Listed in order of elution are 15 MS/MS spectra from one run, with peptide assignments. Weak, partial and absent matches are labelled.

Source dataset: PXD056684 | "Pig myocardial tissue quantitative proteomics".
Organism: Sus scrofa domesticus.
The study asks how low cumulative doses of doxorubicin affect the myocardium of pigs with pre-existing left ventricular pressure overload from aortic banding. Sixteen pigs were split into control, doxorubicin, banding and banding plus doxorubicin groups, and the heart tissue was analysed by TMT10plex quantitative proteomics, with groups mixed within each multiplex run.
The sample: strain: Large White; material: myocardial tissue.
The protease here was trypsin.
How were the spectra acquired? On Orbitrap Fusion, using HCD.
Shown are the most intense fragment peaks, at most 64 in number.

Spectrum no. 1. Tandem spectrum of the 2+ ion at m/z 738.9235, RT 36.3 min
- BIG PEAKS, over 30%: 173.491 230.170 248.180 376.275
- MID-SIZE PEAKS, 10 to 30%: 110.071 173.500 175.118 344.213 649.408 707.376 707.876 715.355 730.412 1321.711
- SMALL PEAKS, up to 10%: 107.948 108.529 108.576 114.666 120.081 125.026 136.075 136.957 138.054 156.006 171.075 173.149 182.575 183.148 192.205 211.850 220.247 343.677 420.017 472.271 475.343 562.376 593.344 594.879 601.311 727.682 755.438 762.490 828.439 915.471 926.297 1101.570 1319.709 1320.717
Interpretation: (+229.16)-NQENISSVK(+229.16)
Estimated confidence: 0.99
Not ruled out: none in contention
Modifications: a TMT 6/10/11-plex tag on the N-terminus and a TMT 6/10/11-plex tag on K9 | Error: -1.7 ppm | Residues whose order the peaks leave open: none
Peaks accounted for: cleaved tag (230.170); b1 (344.213); y1 (376.275); b2 (472.271); y2 (475.343); y3 (562.376); b3 (601.311); y4 (649.408); b4 (715.355); precursor-NH3^2 (730.412); y5 (762.490); b5 (828.439); b6 (915.471); b8 (1101.570)

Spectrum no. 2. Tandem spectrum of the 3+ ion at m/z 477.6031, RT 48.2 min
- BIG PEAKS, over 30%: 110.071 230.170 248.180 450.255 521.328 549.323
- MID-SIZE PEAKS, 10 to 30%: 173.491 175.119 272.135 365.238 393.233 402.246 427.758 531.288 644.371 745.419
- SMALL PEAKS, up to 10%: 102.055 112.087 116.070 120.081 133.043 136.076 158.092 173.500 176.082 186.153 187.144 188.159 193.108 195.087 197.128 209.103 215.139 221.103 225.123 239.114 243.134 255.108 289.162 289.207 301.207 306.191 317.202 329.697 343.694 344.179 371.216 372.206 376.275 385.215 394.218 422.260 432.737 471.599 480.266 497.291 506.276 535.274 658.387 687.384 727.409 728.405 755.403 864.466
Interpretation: (+229.16)-YGVHTLEINR
Estimated confidence: 0.99
Not ruled out: none in contention
Modifications: a TMT 6/10/11-plex tag on the N-terminus | Error: -0.4 ppm | Residues whose order the peaks leave open: none
Peaks accounted for: immonium E (102.055); immonium H (110.071); immonium R-NH3 (112.087); immonium Y (136.076); y1-NH3 (158.092); y1 (175.119); TL-CO internal (187.144); TL-H2O internal (197.128); TL internal (215.139); HT-H2O internal (221.103); LE-H2O internal (225.123); cleaved tag (230.170); HT internal (239.114); LE internal (243.134); y2-NH3 (272.135); y2 (289.162); b4^2 (343.694); TLE internal (344.179); a1 (365.238); y3-NH3 (385.215); b1 (393.233); b5^2 (394.218); y3 (402.246); a2 (422.260); y7-H2O^2 (432.737); b2 (450.255); precursor-H2O^3 (471.599); b7-H2O^2 (506.276); a3 (521.328); y4 (531.288); b3 (549.323); y5 (644.371); y6-H2O (727.409); y6 (745.419); y7-H2O (864.466)

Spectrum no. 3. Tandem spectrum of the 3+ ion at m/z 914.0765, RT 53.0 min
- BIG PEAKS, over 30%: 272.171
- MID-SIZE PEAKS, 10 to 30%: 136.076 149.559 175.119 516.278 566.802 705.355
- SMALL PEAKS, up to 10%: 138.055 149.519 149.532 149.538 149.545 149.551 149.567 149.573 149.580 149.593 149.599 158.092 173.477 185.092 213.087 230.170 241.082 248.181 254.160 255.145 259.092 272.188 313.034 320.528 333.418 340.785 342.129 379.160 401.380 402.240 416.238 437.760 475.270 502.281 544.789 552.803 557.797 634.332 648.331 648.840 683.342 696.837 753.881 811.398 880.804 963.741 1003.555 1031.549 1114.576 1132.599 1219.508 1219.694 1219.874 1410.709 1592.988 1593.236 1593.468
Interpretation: (+229.16)-RVSVC(+57.02)AETYNPDEEEEDTDPR
Estimated confidence: 0.90
Not ruled out: none in contention
Modifications: a TMT 6/10/11-plex tag on the N-terminus and carbamidomethylation on C5 | Error: -2.0 ppm | Residues whose order the peaks leave open: R1-C5, A6-E7, E13-D19
Peaks accounted for: immonium Y (136.076); y1-NH3 (158.092); y1 (175.119); PD-CO internal (185.092); PD internal (213.087); cleaved tag (230.170); EE-H2O internal (241.082); y2-H2O (254.160); y2-NH3 (255.145); EE internal (259.092); y2 (272.171); PDE internal (342.129); TYN internal (379.160); b5^2 (416.238); b7^2 (516.278); b8-H2O^2 (557.797); b8^2 (566.802); b9^2 (648.331); b10-NH3^2 (696.837); b10^2 (705.355); b11^2 (753.881); b12^2 (811.398); a7 (1003.555); b7 (1031.549); b8 (1132.599)

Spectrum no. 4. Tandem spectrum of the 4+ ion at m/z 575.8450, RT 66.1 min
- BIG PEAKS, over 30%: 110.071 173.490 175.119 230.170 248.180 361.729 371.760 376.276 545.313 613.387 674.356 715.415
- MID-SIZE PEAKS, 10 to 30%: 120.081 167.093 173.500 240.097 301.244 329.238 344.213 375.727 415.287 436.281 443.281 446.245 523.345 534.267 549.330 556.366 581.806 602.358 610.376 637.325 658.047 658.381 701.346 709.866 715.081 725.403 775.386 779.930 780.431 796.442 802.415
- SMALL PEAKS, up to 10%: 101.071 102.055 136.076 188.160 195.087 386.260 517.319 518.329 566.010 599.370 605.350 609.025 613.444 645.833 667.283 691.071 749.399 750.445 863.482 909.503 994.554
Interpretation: (+229.16)-VFEGSPK(+229.16)PEEPLK(+229.16)R
Estimated confidence: 0.99
Not ruled out: none in contention
Modifications: a TMT 6/10/11-plex tag on the N-terminus, a TMT 6/10/11-plex tag on K7 and a TMT 6/10/11-plex tag on K13 | Error: +0.0 ppm | Residues whose order the peaks leave open: G4-S5, P6-K7, P8-E9, P11-K13
Peaks accounted for: immonium E (102.055); immonium F (120.081); y1 (175.119); cleaved tag (230.170); a1 (301.244); b1 (329.238); y4^2 (371.760); y5^2 (436.281); y7^2 (549.330); y11^3 (566.010); GSPK(+229.16) internal (599.370); b7^2 (602.358); b3 (605.350); y12^3 (609.025); y13^3 (658.047); y13^3+i (658.381); b9^2 (715.415); b5 (749.399); b10^2 (779.930); b10^2+i (780.431)

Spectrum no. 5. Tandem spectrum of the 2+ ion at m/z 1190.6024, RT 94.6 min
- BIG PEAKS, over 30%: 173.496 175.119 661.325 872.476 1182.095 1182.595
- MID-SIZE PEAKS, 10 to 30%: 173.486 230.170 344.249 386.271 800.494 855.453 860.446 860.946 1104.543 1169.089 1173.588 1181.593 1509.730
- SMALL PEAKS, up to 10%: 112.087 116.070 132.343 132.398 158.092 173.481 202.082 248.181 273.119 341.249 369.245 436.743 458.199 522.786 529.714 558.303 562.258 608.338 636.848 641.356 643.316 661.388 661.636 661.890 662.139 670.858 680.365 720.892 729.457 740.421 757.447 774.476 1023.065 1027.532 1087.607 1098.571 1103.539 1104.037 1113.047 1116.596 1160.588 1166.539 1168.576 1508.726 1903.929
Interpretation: (+229.16)-RGTGGVDTAAVGSVFDVSNADR
Estimated confidence: 0.90
Not ruled out: none in contention
Modifications: a TMT 6/10/11-plex tag on the N-terminus | Error: -3.3 ppm | Residues whose order the peaks leave open: G2-V6, T8-V11, G12-D16, S18-D21
Peaks accounted for: immonium R-NH3 (112.087); y1-NH3 (158.092); y1 (175.119); SN internal (202.082); cleaved tag (230.170); y2-NH3 (273.119); b1 (386.271); y4-NH3 (458.199); y5 (562.258); b5-NH3 (641.356); y6-H2O (643.316); y6 (661.325); b13-H2O^2 (670.858); b14-NH3^2 (720.892); a6 (729.457); b6-NH3 (740.421); b6 (757.447); b7-NH3 (855.453); b16^2 (860.446); b16^2+i (860.946); b7 (872.476); b9-NH3 (1027.532); b10-NH3 (1098.571); b21^2 (1103.539); b21^2+i (1104.037); b21^2+2i (1104.543); y11 (1166.539); precursor-H2O^2 (1181.593); precursor-NH3^2 (1182.095); precursor-NH3^2+i (1182.595); y15 (1508.726)

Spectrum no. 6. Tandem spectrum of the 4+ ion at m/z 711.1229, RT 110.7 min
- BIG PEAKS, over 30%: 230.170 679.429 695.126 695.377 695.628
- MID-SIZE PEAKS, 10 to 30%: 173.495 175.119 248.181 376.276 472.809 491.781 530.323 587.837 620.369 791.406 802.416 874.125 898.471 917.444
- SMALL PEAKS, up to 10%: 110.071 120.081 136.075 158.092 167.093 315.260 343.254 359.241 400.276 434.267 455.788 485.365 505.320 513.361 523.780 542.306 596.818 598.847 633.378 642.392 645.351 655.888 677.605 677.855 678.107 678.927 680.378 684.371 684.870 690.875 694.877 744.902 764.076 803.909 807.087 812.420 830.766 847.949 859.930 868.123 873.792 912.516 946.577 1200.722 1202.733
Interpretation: (+229.16)-LGLM(+15.99)RDDTIYEDDDVK(+229.16)EAIR
Estimated confidence: 0.99
Not ruled out: none in contention
Modifications: a TMT 6/10/11-plex tag on the N-terminus, oxidation on M4 and a TMT 6/10/11-plex tag on K16 | Error: -0.2 ppm | Residues whose order the peaks leave open: M4-D7, Y10-E11, V15-E17, A18-I19
Peaks accounted for: immonium Y (136.075); y1-NH3 (158.092); y1 (175.119); cleaved tag (230.170); a1 (315.260); b1 (343.254); y3 (359.241); b2 (400.276); y6^2 (472.809); a3 (485.365); b3 (513.361); b7^2 (523.780); y7^2 (530.323); y8^2 (587.837); b4-H2O (642.392); y9^2 (645.351); precursor-CH4SO^4 (695.126); precursor-CH4SO^4+i (695.377); precursor-CH4SO^4+2i (695.628); y11^2 (791.406); y12^2 (847.949); y13^2 (898.471)

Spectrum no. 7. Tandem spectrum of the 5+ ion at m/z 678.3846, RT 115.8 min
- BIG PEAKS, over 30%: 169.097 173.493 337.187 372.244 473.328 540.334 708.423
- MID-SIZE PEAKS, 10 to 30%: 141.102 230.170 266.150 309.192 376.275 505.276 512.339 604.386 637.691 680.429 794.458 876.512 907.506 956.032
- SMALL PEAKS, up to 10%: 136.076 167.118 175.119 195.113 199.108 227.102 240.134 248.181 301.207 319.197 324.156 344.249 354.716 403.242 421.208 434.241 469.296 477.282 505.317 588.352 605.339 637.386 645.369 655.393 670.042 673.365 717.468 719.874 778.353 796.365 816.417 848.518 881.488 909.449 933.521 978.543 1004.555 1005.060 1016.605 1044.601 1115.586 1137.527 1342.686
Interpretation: (+229.16)-AAPAPAPAPAPAPAPPPEPAK(+229.16)EPTFDPK(+229.16)
Estimated confidence: 0.99
Not ruled out: none in contention
Modifications: a TMT 6/10/11-plex tag on the N-terminus, a TMT 6/10/11-plex tag on K21 and a TMT 6/10/11-plex tag on K28 | Error: +0.6 ppm | Residues whose order the peaks leave open: P7-A8, P9-A10, P11-A14, P17-E18, P19-E22, P23-F25
Peaks accounted for: AP-CO internal (141.102); PP-CO internal (167.118); AP internal (169.097); PP internal (195.113); PT internal (199.108); PE internal (227.102); cleaved tag (230.170); APA internal (240.134); PAP internal (266.150); b1 (301.207); PPE internal (324.156); APAP internal (337.187); a2 (344.249); b2 (372.244); y1 (376.275); PPPE internal (421.208); PAPAP internal (434.241); b3 (469.296); y2 (473.328); PAPAPA internal (505.276); a4 (512.339); b4 (540.334); y3 (588.352); y12^3 (605.339); b5 (637.386); y13^3 (637.691); EPAK(+229.16) internal (655.393); y14^3 (670.042); a6 (680.429); b6 (708.423); y10^2 (794.458); a8 (848.518); b8 (876.512); PEPAK(+229.16)E internal (881.488); y12^2 (907.506); y6 (933.521); y13^2 (956.032); y14^2 (1004.555); y14^2+i (1005.060); a10 (1016.605); b10 (1044.601)

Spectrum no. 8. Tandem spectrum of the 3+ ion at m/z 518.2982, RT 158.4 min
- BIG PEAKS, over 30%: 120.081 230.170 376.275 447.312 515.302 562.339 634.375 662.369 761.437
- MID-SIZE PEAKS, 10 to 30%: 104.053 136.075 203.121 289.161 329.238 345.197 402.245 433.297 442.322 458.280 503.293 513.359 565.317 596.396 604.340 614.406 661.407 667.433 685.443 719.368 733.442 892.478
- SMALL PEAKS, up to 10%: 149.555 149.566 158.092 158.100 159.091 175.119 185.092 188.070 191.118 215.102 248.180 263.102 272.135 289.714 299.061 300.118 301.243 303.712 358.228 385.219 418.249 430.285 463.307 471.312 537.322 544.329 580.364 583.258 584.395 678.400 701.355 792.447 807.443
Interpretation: (+229.16)-DIGFVMVDAK(+229.16)
Estimated confidence: 0.99
Not ruled out: none in contention
Modifications: a TMT 6/10/11-plex tag on the N-terminus and a TMT 6/10/11-plex tag on K10 | Error: -0.6 ppm | Residues whose order the peaks leave open: none
Peaks accounted for: immonium M (104.053); immonium F (120.081); VD internal (215.102); cleaved tag (230.170); b1 (345.197); y1 (376.275); a2 (430.285); y2 (447.312); b2 (458.280); b3 (515.302); y3-H2O (544.329); y3 (562.339); a4 (634.375); y4 (661.407); b4 (662.369); a5 (733.442); b5 (761.437); y5 (792.447); b6 (892.478)

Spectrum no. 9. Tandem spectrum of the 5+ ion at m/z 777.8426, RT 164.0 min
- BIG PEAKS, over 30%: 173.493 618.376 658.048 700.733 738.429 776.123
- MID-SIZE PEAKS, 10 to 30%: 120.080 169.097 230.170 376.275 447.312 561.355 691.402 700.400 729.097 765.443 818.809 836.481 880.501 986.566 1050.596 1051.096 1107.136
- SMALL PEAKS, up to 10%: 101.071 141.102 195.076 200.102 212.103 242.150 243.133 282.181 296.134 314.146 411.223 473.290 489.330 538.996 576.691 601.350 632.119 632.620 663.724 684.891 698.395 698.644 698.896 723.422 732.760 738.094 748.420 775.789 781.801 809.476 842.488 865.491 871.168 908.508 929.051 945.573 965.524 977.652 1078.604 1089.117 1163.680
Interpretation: (+229.16)-K(+229.16)EQTPGK(+229.16)GTLEDQIIQANPALEAFGNAK(+229.16)
Estimated confidence: 0.99
Not ruled out: none in contention
Modifications: a TMT 6/10/11-plex tag on the N-terminus, a TMT 6/10/11-plex tag on K1, a TMT 6/10/11-plex tag on K7 and a TMT 6/10/11-plex tag on K28 | Error: -1.4 ppm | Residues whose order the peaks leave open: K1-T4, P5-T9, P19-A20
Peaks accounted for: immonium Q (101.071); immonium F (120.080); PA-CO internal (141.102); PA internal (169.097); QA internal (200.102); NP internal (212.103); cleaved tag (230.170); QI internal (242.150); LE internal (243.133); PAL internal (282.181); QAN internal (314.146); y1 (376.275); PALE internal (411.223); y2 (447.312); b4^2 (473.290); b9^3 (538.996); y3 (561.355); b10^3 (576.691); y4-NH3 (601.350); y4 (618.376); b12^3 (658.048); b13^3 (700.733); b14^3 (738.429); y5-NH3 (748.420); y5 (765.443); b15^3 (776.123); b16^3 (818.809); y6 (836.481); b17^3 (842.488); b18^3 (880.501); b11^2 (929.051); b4 (945.573); y7 (965.524); b12^2 (986.566); b13^2 (1050.596); b13^2+i (1051.096); y8 (1078.604); b14^2 (1107.136); b15^2 (1163.680)

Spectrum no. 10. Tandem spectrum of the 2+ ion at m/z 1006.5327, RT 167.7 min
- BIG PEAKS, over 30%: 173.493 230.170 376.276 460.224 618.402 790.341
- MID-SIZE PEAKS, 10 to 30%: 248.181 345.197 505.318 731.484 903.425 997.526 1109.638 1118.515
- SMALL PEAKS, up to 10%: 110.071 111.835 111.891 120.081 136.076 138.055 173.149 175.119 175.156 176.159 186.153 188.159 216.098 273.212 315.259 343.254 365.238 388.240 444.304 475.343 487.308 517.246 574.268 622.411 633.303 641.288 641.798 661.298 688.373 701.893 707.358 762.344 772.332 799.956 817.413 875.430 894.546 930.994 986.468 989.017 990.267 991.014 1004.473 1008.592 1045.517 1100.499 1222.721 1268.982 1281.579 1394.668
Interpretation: (+229.16)-DDGGSEITNYILEK(+229.16)
Estimated confidence: 0.50
Not ruled out: (+229.16)-DDGGSEITNYIIEK(+229.16) (0.50)
Peaks accounted for for the leading candidate: immonium Y (136.076); TN internal (216.098); cleaved tag (230.170); b1 (345.197); y1 (376.276); b2 (460.224); y2-H2O (487.308); y2 (505.318); b3 (517.246); b4 (574.268); y3 (618.402); a5 (633.303); b5 (661.298); y4 (731.484); a6 (762.344); b6-H2O (772.332); b6 (790.341); a7 (875.430); y5 (894.546); b7 (903.425); b8-H2O (986.468); precursor-H2O^2 (997.526); b8 (1004.473); y6 (1008.592); b9-H2O (1100.499); y7 (1109.638); b9 (1118.515); y8 (1222.721); b10 (1281.579); b11 (1394.668)

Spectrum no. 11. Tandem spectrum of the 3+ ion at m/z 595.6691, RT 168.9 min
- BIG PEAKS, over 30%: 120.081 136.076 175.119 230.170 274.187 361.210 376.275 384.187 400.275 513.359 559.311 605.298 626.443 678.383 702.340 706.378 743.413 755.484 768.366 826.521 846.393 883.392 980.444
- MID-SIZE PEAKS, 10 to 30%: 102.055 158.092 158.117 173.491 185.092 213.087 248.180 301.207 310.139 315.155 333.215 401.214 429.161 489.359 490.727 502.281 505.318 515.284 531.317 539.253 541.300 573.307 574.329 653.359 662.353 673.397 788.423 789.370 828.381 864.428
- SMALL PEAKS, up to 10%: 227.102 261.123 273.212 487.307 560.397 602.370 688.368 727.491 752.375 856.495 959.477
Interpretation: (+229.16)-AVLLEALGSPSEDVR
Estimated confidence: 0.99
Not ruled out: none in contention
Modifications: a TMT 6/10/11-plex tag on the N-terminus | Error: -1.6 ppm | Residues whose order the peaks leave open: P10-D13
Peaks accounted for: immonium E (102.055); y1-NH3 (158.092); y1 (175.119); cleaved tag (230.170); a1 (273.212); y2 (274.187); b1 (301.207); b2 (400.275); PSED internal (429.161); b3 (513.359); b4 (626.443); y6 (702.340); a5 (727.491); b5 (755.484); y7 (789.370); b6 (826.521); y8-H2O (828.381); y8 (846.393); y9 (959.477)
Likely co-fragmented peptide: (+229.16)-MPTFPPDYGFPER (3+, m/z 594.96): y3 (401.214); b3 (559.311); b4 (706.378); y6 (768.366); y7 (883.392); y8 (980.444)

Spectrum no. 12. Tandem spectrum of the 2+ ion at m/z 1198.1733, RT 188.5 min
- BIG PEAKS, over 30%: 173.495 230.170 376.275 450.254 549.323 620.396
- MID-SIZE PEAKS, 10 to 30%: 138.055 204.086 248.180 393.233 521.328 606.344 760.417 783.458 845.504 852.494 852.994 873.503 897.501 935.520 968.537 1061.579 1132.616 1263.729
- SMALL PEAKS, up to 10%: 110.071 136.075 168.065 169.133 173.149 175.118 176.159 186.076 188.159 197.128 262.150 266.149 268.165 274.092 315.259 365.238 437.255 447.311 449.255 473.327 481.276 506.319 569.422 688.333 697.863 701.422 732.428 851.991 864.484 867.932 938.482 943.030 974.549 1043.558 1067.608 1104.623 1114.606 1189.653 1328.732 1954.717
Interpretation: (+229.16)-YGVGPGITSAPVVANYPFK(+229.16)
Estimated confidence: 0.99
Not ruled out: none in contention
Modifications: a TMT 6/10/11-plex tag on the N-terminus and a TMT 6/10/11-plex tag on K19 | Error: -1.4 ppm | Residues whose order the peaks leave open: P5-G6, P11-V12, P17-F18
Peaks accounted for: immonium Y (136.075); PV-CO internal (169.133); PV internal (197.128); cleaved tag (230.170); PGI internal (268.165); a1 (365.238); y1 (376.275); b1 (393.233); b2 (450.254); PVVAN internal (481.276); y2-NH3 (506.319); a3 (521.328); b3 (549.323); b4 (606.344); y3 (620.396); b6 (760.417); y4 (783.458); a7 (845.504); b7 (873.503); y5 (897.501); y6 (968.537); b8 (974.549); b9 (1061.579); y7 (1067.608); a10 (1104.623); b10-H2O (1114.606); b10 (1132.616); precursor-NH3^2 (1189.653); y9 (1263.729); b12 (1328.732)

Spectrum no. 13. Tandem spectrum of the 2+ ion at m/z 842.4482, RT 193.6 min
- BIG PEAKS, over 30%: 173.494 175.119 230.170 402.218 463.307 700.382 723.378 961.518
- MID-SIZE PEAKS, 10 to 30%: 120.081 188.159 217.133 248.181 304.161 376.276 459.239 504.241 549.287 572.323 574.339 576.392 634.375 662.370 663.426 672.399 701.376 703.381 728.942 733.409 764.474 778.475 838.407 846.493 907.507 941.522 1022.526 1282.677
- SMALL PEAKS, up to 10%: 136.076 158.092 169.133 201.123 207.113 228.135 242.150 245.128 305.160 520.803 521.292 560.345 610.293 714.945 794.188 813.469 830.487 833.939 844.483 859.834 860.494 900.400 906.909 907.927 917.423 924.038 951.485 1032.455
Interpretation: (+229.16)-GDFIALDLGGSSFR
Estimated confidence: 0.99
Not ruled out: none in contention
Modifications: a TMT 6/10/11-plex tag on the N-terminus | Error: -0.7 ppm | Residues whose order the peaks leave open: G1-D2, G9-F13
Peaks accounted for: immonium F (120.081); y1-NH3 (158.092); y1 (175.119); LGG internal (228.135); cleaved tag (230.170); y2-NH3 (305.160); b2 (402.218); a3 (521.292); b3 (549.287); y6 (610.293); a4 (634.375); b4 (662.370); y7 (723.378); b5 (733.409); precursor-NH3^2 (833.939); y8 (838.407); b6 (846.493); y9 (951.485); b7 (961.518); y10 (1022.526); y12 (1282.677)
Likely co-fragmented peptide: (+229.16)-NDLQLQVQAEQDNLADAEER (3+, m/z 843.42): y2 (304.161); b2 (459.239); y4 (504.241); b3 (572.323); b4 (700.382); b5 (813.469); b6 (941.522); y9 (1032.455)

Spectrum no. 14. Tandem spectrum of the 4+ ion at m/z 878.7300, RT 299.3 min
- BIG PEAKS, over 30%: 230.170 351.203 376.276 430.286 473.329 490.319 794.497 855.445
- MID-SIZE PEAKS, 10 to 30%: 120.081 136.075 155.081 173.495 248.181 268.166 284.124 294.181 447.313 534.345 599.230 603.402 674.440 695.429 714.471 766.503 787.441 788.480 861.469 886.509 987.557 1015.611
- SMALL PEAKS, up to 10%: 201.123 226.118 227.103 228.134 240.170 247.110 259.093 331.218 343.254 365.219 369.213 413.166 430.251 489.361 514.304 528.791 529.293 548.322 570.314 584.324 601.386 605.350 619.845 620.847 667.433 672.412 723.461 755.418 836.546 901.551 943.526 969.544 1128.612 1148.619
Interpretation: (+229.16)-TVPPAVPGITFLSGGQSEEEASINLNAINK(+229.16)
Estimated confidence: 0.90
Not ruled out: none in contention
Modifications: a TMT 6/10/11-plex tag on the N-terminus and a TMT 6/10/11-plex tag on K30 | Error: -1.9 ppm | Residues whose order the peaks leave open: P3-A5, P7-I23, N24-L25
Peaks accounted for: immonium F (120.081); cleaved tag (230.170); PAV internal (268.166); VPP internal (294.181); b1 (331.218); VPPA internal (365.219); PGIT internal (369.213); y1 (376.276); b2 (430.286); y2 (490.319); y3 (603.402); a5 (667.433); y4 (674.440); b5 (695.429); a6 (766.503); y5 (788.480); b6 (794.497); y7 (1015.611)

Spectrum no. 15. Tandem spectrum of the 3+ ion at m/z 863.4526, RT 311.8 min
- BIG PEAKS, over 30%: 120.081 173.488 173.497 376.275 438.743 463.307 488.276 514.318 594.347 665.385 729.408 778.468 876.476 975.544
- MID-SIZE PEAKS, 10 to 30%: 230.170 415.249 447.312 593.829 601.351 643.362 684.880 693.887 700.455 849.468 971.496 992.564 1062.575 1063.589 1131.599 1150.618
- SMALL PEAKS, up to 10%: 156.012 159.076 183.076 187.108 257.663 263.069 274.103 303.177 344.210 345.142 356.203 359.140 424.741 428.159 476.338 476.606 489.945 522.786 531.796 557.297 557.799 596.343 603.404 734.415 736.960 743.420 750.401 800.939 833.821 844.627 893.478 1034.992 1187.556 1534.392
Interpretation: (+229.16)-NAVSQFVSSMSASADVLAMSK(+229.16)
Estimated confidence: 0.99
Not ruled out: none in contention
Modifications: a TMT 6/10/11-plex tag on the N-terminus and a TMT 6/10/11-plex tag on K21 | Error: -1.2 ppm | Residues whose order the peaks leave open: S9-A14, D15-V16
Peaks accounted for: immonium F (120.081); SA internal (159.076); VS internal (187.108); cleaved tag (230.170); SAD internal (274.103); b1 (344.210); ASAD internal (345.142); y1 (376.275); b2 (415.249); y2 (463.307); y7-NH3^2 (488.276); b3 (514.318); y3 (594.347); b4 (601.351); y4 (665.385); b5 (729.408); y5 (778.468); b6 (876.476); b7 (975.544); y7 (992.564); b8 (1062.575); b9-H2O (1131.599)